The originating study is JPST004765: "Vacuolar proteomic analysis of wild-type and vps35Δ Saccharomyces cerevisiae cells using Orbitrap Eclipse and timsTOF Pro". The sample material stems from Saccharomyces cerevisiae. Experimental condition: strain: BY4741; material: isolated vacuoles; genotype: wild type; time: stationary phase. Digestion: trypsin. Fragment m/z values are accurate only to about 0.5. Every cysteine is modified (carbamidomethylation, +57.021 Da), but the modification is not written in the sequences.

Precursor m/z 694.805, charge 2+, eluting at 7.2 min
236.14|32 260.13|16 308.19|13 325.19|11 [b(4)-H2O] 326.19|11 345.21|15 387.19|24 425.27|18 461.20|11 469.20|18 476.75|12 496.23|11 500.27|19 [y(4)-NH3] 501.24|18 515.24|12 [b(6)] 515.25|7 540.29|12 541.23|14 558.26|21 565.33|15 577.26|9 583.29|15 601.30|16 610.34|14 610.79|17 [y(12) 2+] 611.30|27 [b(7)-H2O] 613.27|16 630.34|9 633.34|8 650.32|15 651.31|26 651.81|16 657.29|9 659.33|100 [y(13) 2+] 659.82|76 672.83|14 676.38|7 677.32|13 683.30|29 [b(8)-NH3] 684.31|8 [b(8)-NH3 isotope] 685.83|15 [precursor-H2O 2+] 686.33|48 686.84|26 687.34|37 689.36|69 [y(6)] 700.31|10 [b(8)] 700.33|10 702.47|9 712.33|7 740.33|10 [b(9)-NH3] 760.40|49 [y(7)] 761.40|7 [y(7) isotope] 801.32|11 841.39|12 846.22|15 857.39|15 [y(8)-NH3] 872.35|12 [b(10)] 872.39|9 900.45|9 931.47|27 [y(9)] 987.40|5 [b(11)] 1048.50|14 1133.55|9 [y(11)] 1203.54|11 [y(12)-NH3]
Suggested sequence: APSSDGNAGDDNLR (firm, 99%)
Mods: none
Formula: C53H85N19O25
Calculated monoisotopic mass: 1387.5964 Da
Bonds covered: 9 of 13
From protein: Vacuolar lysine transporter YPQ1 (YPQ1, Q12010)
Residues: 144-157
Species: Saccharomyces cerevisiae
Neutral mass: 1387.595 Da
Stretches of unproven order: S4-D5, G9-D10, N12-R14